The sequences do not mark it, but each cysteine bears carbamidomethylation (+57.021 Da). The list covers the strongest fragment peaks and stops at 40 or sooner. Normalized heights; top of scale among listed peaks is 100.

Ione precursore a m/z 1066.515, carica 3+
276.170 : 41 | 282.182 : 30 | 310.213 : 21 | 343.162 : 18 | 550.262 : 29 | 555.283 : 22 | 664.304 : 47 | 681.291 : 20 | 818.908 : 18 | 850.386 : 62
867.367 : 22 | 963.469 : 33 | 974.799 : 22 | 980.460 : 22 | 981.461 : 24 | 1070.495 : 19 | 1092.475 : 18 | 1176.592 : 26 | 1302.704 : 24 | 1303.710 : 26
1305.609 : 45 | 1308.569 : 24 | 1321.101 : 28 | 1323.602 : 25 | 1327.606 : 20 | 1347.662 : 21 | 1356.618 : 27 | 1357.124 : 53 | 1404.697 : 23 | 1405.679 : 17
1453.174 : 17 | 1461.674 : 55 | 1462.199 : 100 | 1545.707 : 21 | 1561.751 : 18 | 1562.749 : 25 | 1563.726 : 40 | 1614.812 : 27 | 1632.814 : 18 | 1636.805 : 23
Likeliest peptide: FKPLAGTDEASLDSEPLVENVLWNGNMTK with a sodium ion in place of a proton (+21.982 Da); the site is not settled 0.40
Neutral mass: 3196.523 Da
Assigned peaks: b2+ at 276.170, int(PLA) at 282.182, int(PLV) at 310.213, y5+ at 550.262, y6+ at 664.304, y14++ at 818.908, y7+ at 850.386, y8+ at 963.469, y27+++ at 974.799, y10+ at 1176.592, y24++ at 1321.101, y11+ at 1327.606, y25++ at 1356.618, y25++ M+1 at 1357.124, y27-NH3++ at 1453.174, y27++ at 1461.674, b15+ at 1561.751, b15+ M+1 at 1562.749, y14+ at 1636.805

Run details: Organism: Arabidopsis thaliana. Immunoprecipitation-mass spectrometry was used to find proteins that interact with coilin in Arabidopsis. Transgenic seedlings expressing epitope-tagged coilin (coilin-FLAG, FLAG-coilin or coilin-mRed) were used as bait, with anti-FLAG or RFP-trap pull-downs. The sample: strain: Col-0; material: seedlings; time: 2 weeks old. Enzyme used for proteolysis: trypsin. Acquisition details: instrument Q Exactive, fragmentation HCD.